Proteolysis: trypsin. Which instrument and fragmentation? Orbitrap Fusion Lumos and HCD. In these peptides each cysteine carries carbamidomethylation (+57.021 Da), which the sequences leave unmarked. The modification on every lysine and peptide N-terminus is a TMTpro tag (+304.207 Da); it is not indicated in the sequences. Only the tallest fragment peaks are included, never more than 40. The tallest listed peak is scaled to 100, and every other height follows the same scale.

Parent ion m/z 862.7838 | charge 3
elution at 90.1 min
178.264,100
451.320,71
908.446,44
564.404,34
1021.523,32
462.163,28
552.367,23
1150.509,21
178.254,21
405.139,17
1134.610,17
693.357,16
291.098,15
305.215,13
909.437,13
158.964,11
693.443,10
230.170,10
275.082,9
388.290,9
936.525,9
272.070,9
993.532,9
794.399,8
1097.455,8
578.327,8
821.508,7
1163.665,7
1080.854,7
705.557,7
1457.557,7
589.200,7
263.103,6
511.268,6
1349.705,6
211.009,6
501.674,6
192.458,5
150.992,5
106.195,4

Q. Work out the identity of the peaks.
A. 275.08 [internal-CN], 305.22 [cleaved tag], 451.32 [y1], 564.40 [y2], 578.33 [b2], 693.36 [b3], 693.44 [y3], 794.40 [b4], 821.51 [y4], 908.45 [b5], 936.53 [y5], 993.53 [a6], 1021.52 [b6], 1134.61 [b7], 1163.67 [y7]

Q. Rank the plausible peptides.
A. SWDTNLIECNLDQELK - 99%

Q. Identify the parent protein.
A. Microtubule-associated protein 1B (Map1b, P14873), residues 65 to 80.

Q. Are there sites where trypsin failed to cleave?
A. No, none.